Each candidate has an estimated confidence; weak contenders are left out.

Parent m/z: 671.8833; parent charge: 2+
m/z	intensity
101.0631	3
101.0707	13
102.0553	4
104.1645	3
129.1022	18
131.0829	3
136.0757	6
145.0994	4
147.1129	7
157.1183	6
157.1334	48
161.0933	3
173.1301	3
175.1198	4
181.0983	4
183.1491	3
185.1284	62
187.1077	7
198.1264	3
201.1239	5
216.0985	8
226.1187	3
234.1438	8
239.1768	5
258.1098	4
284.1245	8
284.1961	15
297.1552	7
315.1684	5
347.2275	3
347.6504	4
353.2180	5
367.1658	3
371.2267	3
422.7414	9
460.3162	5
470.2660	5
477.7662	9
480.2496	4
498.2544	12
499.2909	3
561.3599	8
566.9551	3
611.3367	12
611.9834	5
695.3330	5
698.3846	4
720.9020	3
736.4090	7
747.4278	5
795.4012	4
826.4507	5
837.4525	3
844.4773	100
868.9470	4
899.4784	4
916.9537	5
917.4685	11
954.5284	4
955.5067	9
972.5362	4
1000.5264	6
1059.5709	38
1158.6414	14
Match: AIVSQPADTLLSK (confidence 99%)
Modified residues: none
Chemical formula: C59H103N15O20
Precursor error: +1.2 ppm
Share of listed intensity explained: 77%
Protein: Mitochondrial phosphate carrier protein (MIR1, P23641)
Position in protein: 229-241
Organism: Saccharomyces cerevisiae
Observed mass: 1341.752 Da
Order taken from the database: A1-I2, A7-D8
Assignments: 101.0707: Imm-Q | 129.1022: y1-H2O | 147.1129: y1 | 157.1334: a2 | 173.1301: int. LS-CO | 185.1284: b2 | 187.1077: int. VS | 201.1239: int. LS | 216.0985: int. SQ | 226.1187: int. QP | 234.1438: y2 | 284.1245: int. PAD | 284.1961: b3 | 297.1552: int. QPA | 315.1684: int. VSQ | 347.2275: y3 | 353.2180: b4-H2O | 371.2267: b4 | 422.7414: y8++ | 460.3162: y4 | 477.7662: y9-H2O++ | 498.2544: int. PADTL | 499.2909: b5 | 561.3599: y5 | 611.3367: int. PADTLL | 747.4278: y7 | 844.4773: y8 | 954.5284: y9-H2O | 955.5067: y9-NH3 | 972.5362: y9 | 1059.5709: y10 | 1158.6414: y11

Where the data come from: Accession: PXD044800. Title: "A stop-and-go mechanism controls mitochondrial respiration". The sample comes from Saccharomyces cerevisiae. Recorded for this sample: material: mitochondria. Proteins were cut into peptides with trypsin. Note that the instrument was Orbitrap Exploris 480.